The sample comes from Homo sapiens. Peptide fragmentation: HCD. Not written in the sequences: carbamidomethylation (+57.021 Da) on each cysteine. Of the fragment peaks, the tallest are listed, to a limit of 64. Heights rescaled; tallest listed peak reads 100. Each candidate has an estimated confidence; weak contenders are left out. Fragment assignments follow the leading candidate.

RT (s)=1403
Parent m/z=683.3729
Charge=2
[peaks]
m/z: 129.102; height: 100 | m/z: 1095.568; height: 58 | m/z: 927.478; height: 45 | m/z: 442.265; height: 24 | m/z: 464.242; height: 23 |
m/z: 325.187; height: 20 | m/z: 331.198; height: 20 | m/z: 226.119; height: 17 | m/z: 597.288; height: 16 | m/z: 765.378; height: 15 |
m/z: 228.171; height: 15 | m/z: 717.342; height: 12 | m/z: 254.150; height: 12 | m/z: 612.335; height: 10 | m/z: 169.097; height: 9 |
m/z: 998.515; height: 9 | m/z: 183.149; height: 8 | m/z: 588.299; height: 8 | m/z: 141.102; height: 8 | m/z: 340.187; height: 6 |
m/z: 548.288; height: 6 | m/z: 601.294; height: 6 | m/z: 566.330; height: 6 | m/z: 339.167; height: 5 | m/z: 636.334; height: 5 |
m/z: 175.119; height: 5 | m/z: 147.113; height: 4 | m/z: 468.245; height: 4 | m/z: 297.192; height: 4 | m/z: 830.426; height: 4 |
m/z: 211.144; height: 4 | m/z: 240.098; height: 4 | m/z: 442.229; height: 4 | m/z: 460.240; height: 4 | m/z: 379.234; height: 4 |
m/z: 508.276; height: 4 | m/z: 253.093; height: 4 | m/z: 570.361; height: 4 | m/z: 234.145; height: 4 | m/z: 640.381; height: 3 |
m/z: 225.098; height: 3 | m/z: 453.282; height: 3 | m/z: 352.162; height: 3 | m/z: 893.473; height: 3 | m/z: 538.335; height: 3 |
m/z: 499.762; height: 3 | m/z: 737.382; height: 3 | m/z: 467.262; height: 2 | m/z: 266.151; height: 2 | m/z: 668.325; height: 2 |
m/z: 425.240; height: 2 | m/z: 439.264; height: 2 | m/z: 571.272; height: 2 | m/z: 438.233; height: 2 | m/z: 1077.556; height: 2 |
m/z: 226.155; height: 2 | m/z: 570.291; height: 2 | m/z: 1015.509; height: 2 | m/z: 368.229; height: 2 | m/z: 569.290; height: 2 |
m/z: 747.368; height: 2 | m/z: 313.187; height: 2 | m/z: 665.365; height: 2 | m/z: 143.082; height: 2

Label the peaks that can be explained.
y1-H2O 129.10, int PA-CO 141.10, b1 143.08, y1 147.11, int PA 169.10, int PI-CO 183.15, int PI 211.14, int KP 226.16, y2 234.15, b2-NH3 254.15, int PAP 266.15, int KPA 297.19, y3-H2O 313.19, y3 331.20, int PIE 340.19, b3 368.23, int PAPI 379.23, b4 439.26, y4-H2O 442.23, y4 460.24, y8++ 464.24, int PIEQ 468.25, y9++ 499.76, int PAPIE 508.28, y10++ 548.29, y5-H2O 570.29, y5-NH3 571.27, y5 588.30, int PIEQE 597.29, y11++ 612.34, int PAPIEQ 636.33, y6 717.34, y7 830.43, y8 927.48, y9 998.52, y10-H2O 1077.56, y10 1095.57

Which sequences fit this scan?
(+43.01)-VKPAPIEQEPSK - 99%

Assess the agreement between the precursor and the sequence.
The calculated value is m/z 683.3723, and the resulting error is +0.9 ppm.

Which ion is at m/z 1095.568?
That's y10 at m/z 1095.568, in other words the last 10 residues (PAPIEQEPSK), charge 1+.

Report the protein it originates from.
Serine--tRNA ligase, cytoplasmic (SARS1, P49591), residues 471 to 482.

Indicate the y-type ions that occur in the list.
y1, y2, y3, y4, y5, y6, y7, y8, y9, y10 and y11.